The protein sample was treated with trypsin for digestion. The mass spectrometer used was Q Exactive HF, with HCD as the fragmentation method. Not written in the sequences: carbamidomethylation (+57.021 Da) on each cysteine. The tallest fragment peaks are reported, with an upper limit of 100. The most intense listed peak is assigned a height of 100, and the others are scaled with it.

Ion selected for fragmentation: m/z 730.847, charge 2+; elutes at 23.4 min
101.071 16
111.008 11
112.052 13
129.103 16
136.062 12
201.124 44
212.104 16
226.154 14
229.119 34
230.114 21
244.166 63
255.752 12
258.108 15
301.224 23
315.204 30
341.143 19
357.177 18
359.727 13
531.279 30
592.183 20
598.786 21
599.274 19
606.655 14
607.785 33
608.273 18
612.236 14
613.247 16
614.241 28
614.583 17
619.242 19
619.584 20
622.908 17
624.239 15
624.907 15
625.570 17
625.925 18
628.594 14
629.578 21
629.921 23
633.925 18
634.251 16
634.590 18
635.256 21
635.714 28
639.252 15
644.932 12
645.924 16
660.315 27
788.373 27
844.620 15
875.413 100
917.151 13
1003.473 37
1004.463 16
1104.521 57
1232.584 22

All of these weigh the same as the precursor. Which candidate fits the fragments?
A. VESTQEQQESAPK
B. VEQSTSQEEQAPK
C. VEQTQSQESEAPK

C - VEQTQSQESEAPK. Ion matches (b and y): 5 for A, 6 for B and 11 for C.

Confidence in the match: near certain, 99%
Assigned peaks:
imm(Q): 101.071
y1-H2O: 129.103
a2: 201.124
int. QT-H2O: 212.104
y2-H2O: 226.154
b2: 229.119
int. QT: 230.114
y2: 244.166
int. EQ: 258.108
y3: 315.204
b3: 357.177
y5: 531.279
y11-H2O++: 607.785
y11-NH3++: 608.273
y6: 660.315
y7: 788.373
y8: 875.413
y9: 1003.473
y10: 1104.521
y11: 1232.584